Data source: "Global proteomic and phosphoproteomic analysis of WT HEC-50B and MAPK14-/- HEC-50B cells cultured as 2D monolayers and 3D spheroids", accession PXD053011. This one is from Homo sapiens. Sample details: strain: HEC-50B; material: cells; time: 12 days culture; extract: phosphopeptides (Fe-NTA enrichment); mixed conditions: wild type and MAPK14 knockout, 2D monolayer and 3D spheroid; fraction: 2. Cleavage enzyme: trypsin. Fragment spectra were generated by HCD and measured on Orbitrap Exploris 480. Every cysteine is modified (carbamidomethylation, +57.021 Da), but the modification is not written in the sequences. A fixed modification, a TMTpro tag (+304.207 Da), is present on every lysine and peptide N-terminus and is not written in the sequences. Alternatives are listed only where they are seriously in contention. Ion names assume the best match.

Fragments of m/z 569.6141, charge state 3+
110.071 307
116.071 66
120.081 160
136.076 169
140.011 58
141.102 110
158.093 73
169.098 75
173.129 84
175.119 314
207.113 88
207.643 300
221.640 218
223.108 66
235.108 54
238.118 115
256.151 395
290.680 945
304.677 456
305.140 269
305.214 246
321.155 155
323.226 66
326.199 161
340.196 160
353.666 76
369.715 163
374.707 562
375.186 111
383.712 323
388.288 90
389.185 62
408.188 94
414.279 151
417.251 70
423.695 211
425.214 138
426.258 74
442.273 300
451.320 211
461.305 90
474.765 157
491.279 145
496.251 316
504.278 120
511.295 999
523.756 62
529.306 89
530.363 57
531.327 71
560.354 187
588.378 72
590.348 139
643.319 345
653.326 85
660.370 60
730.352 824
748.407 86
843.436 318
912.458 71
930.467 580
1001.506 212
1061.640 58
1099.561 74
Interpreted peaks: 175.12 [y1 +R]; 425.21 [y3 +SY]; 496.25 [y4 +A]; 643.32 [y5 +F]; 730.35 [y6 +S]; 843.44 [y7 +L]; 930.47 [y8 +S]; 1001.51 [y9 +A]; 442.27 [b1 +H]; 221.64 [b1++]; 305.14 [b2++ +S(+79.97)]; 353.67 [b3++ +P]; 389.19 [b4++ +A]; 158.09 [y1-NH3]; 321.16 [y2-NH3]; 408.19 [y3-NH3]; 912.46 [y8-H2O]; 511.30 [b2-H3PO4]; 256.15 [b2-H3PO4++]; 304.68 [b3-H3PO4++]; 340.20 [b4-H3PO4++]; 383.71 [b5-H3PO4++]; 423.70 [b5-H2O++]; 523.76 [b7-H2O++]; 414.28 [a1]; 141.10 [internal PA-CO]; 169.10 [internal PA]; 207.11 [internal SF-CO]; 235.11 [internal SF]; 110.07 [H immonium]; 120.08 [F immonium]; 136.08 [Y immonium]; 305.21 [intact tag]
Assignment: HS(+79.97)PASLSFASYR
Conf.: 0.99
Also possible: none in contention
Modified residues: phosphorylation on S2; Calculated mass: 1705.8150 Da; Error: +3.2 ppm; Bond coverage: 10 of 11; Protein's organism: Homo sapiens; Precursor neutral mass: 1705.820 Da; Order taken from the database: S10-Y11